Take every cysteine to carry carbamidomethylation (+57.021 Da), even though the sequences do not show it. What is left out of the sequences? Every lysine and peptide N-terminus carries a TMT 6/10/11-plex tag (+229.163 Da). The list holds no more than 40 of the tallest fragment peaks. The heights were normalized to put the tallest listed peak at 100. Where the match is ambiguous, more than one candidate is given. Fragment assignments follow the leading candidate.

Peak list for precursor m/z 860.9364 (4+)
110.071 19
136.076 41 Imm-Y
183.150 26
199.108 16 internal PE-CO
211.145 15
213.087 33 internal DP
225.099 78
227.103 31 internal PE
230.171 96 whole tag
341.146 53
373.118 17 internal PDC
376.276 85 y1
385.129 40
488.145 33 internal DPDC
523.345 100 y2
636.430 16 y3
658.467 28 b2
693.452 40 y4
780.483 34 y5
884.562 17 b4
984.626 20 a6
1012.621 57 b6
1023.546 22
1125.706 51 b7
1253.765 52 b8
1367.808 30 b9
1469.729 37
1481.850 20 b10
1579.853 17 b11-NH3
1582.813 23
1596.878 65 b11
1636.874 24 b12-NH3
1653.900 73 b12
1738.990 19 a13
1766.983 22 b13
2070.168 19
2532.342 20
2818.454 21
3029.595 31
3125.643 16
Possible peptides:
#1 AKPEGALQNNDGLYDPDCDESGLFK (0.99)
PTMs: only the fixed ones
Monoisotopic mass: 3439.7174 Da
Mass error: -0.3 ppm
Share of listed intensity explained: 71%
Organism: Homo sapiens
Precursor neutral mass: 3439.716 Da

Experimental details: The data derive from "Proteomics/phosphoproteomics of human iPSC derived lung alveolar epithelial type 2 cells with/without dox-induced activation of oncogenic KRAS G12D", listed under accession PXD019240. The sample was prepared from Homo sapiens. The sample: strain: iPSC line with NKX2-1 GFP and SFTPC tdTomato reporters; material: iPSC-derived alveolar epithelial type 2 cells; genotype: doxycycline-inducible KRAS G12D in AAVS1; extract: whole proteome; tmt mix: doxycycline vs vehicle. The digesting enzyme was trypsin. Measurements were performed with Q Exactive HF-X as the instrument. Processing: isotope clusters collapsed and converted to charge 1; other peaks left as measured.